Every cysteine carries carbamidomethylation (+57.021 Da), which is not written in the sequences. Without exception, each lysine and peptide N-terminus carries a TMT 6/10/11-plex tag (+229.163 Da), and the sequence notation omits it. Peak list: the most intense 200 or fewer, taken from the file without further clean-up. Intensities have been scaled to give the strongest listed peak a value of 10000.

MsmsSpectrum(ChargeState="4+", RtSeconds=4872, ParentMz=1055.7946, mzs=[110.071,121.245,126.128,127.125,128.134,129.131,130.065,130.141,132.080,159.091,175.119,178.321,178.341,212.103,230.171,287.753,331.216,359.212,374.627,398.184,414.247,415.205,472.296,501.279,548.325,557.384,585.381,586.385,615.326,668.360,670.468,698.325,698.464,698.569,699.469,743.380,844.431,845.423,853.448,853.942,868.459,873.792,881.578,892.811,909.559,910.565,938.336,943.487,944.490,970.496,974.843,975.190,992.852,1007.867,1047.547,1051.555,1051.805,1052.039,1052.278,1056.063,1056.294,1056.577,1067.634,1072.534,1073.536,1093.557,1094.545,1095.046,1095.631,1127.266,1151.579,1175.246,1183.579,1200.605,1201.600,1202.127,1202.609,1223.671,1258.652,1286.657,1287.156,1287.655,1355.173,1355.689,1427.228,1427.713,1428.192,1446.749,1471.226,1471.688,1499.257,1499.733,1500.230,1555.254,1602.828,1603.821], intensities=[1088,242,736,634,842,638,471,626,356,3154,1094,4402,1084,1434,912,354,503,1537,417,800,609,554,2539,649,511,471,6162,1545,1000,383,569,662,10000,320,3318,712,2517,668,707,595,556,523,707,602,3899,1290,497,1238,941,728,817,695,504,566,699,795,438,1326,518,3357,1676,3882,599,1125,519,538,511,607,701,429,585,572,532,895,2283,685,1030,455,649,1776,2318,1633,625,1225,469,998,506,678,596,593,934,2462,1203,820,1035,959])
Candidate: ELLLPNWQGSGSHGLTIAQRDDGVFVQEVTQNSPAAR 99%
Modifications: only the fixed ones
Chemical formula: C181[13C]4H292N53[15N]O59
Theoretical neutral mass: 4219.1613 Da
Bonds covered: 24 of 36
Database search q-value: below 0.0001
Species: Homo sapiens
Neutral mass: 4219.149 Da
Order not shown by the fragments: P5-N6, G9-S10, G11-S12, T16-I17, A18-D22, G23-V24, F25-V26, P34-A36
Ions assigned: 110.071 [Imm-H] | 126.128 [tag reporter] | 127.125 [tag reporter] | 128.134 [tag reporter] | 129.131 [tag reporter] | 130.141 [tag reporter] | 159.091 [Imm-W] | 175.119 [y1] | 212.103 [PN internal] | 230.171 [intact tag] | 331.216 [a1] | 359.212 [b1] | 398.184 [PNW internal] | 414.247 [y4] | 472.296 [b2] | 501.279 [y5] | 557.384 [a3] | 585.381 [b3] | 586.385 [b3 isotope] | 615.326 [y6] | 670.468 [a4] | 698.464 [b4] | 699.469 [b4 isotope] | 743.380 [y7] | 844.431 [y8] | 853.448 [b14++] | 853.942 [b14++ isotope] | 909.559 [b6] | 910.565 [b6 isotope] | 943.487 [y9] | 944.490 [y9 isotope] | 1051.555 [parent-NH3++++] | 1051.805 [parent-NH3++++ isotope] | 1072.534 [y10] | 1073.536 [y10 isotope] | 1094.545 [y20++] | 1095.046 [y20++ isotope] | 1095.631 [b7] | 1183.579 [y11-NH3] | 1200.605 [y11] | 1201.600 [y22++] | 1286.657 [y24++] | 1287.156 [y24++ isotope] | 1287.655 [y24++ 2nd isotope] | 1355.173 [y25++] | 1427.228 [y27++] | 1446.749 [y13] | 1499.257 [y29++] | 1602.828 [y15] | 1603.821 [y15 isotope]

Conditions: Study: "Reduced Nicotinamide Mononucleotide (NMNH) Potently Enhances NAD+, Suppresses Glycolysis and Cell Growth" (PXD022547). Derived from Homo sapiens. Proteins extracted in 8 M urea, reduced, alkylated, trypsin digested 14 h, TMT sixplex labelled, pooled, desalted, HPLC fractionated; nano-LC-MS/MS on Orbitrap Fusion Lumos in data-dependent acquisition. The sample: material: cultured cells. Enzyme: trypsin. Instrument and fragmentation method: Orbitrap Fusion Lumos, HCD.